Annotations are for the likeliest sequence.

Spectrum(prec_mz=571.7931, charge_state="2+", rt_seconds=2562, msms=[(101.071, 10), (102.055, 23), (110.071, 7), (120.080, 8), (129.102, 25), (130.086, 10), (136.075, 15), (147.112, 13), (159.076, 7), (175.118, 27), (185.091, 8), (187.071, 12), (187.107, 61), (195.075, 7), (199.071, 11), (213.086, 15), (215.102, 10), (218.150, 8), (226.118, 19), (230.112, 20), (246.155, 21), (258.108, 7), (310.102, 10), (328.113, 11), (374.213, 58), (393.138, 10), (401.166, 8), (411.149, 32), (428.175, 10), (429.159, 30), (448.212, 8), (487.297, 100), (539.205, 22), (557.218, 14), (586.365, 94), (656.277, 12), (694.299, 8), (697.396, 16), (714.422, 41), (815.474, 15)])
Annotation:
mz,ion
175.118,y1 +R
246.155,y2 +A
374.213,y3 +Q
487.297,y4 +I
586.365,y5 +V
714.422,y6 +Q
815.474,y7 +T
199.071,b2 +[Gln->pyro-Glu]-QS
328.113,b3 +E
429.159,b4 +T
557.218,b5 +Q
697.396,y6-17
310.102,b3-18
411.149,b4-18
539.205,b5-18
401.166,a4
230.112,int(TQ)
101.071,imm(Q)
102.055,imm(E)
Potential peptides:
  [Gln->pyro-Glu]-QSETQVIQAR: secure
Mods: cyclisation to pyroglutamate on the N-terminus
Molecular formula: C47H79N15O18
Calculated monoisotopic mass: 1141.5728 Da
Precursor mass error: -1.0 ppm
Share of listed intensity explained: 67%

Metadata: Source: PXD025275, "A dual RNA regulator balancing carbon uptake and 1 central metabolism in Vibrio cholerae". Sample origin: Vibrio cholerae O1 biovar El Tor str. N16961. The sample: material: cell lysate immunoprecipitate; genotype: wild type with SPA-tagged vcdP over-expression plasmid; treatment: anti-FLAG pull-down; medium: LB; time: mid-log phase. Digestion of the proteins employed trypsin. Fragmentation: HCD; instrument: Q Exactive Plus.